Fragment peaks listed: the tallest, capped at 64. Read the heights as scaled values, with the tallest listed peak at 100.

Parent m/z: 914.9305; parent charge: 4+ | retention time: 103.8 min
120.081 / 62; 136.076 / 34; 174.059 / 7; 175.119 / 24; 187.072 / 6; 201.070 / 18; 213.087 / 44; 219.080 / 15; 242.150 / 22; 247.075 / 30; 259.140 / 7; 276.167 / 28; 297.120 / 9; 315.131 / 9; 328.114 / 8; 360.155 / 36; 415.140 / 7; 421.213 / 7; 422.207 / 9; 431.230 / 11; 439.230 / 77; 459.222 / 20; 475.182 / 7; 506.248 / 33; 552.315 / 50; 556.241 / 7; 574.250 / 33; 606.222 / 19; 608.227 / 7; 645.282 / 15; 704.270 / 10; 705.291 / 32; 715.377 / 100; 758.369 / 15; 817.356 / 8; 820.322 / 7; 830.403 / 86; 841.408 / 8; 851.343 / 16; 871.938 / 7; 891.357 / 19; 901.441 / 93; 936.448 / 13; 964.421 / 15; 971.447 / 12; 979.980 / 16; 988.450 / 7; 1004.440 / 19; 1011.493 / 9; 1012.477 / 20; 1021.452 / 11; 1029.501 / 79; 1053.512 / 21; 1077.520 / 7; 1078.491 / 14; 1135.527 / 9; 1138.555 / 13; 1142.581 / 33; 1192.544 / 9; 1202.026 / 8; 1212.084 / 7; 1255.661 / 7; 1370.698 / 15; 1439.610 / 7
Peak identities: {"120.081": "imm(F)", "136.076": "imm(Y)", "175.119": "y1", "187.072": "int. DA", "213.087": "int. DP", "219.080": "a2", "242.150": "int. IQ", "247.075": "b2", "259.140": "y2-17", "276.167": "y2", "315.131": "int. QAD", "328.114": "int. DPD", "360.155": "int. PDF", "422.207": "y3-17", "439.230": "y3", "459.222": "int. PDFV", "475.182": "int. DPDF", "506.248": "y8-18(2+)", "552.315": "y4", "574.250": "int. PDFVD", "606.222": "b5", "705.291": "b6", "715.377": "y5", "820.322": "b7", "830.403": "y6", "871.938": "y14(2+)", "891.357": "b8", "901.441": "y7", "936.448": "y15(2+)", "971.447": "y16-17(2+)", "979.980": "y16(2+)", "1004.440": "b9", "1011.493": "y8-18", "1012.477": "y8-17", "1029.501": "y8", "1053.512": "y17(2+)", "1138.555": "y19(2+)", "1142.581": "y9", "1212.084": "y20(2+)", "1255.661": "y10", "1370.698": "y11"}
Best match: MDPDFVDALTEFGIFSEEDKDIIQADYLYTR 0.99
Modified residues: none
Molecular formula: C165H242N36O56S
Calculated mass: 3655.6916 Da
Error: +0.4 ppm
Backbone bonds with an ion: 23 of 30
Protein: Protein adenylyltransferase FICD (FICD, Q9BVA6)
Protein positions: 135-165
Measured neutral mass: 3655.693 Da
Order not fixed by the main ion series: M1-D2, P3-F5, T10-E11, G13-I14, E18-K20

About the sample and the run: Source species: Homo sapiens. The study profiles proteins AMPylated by the human Fic enzyme HYPE in mammalian cell lysate using chemoproteomic ATP analogue probes and quantitative mass spectrometry. Runs compare lysates treated with different enzyme forms, probe against natural ATP, and titration series of ATP competitor and dilution. The sample: method: LC-MS/MS Q Exactive. The protein sample was treated with trypsin for digestion. Fragmentation technique: HCD.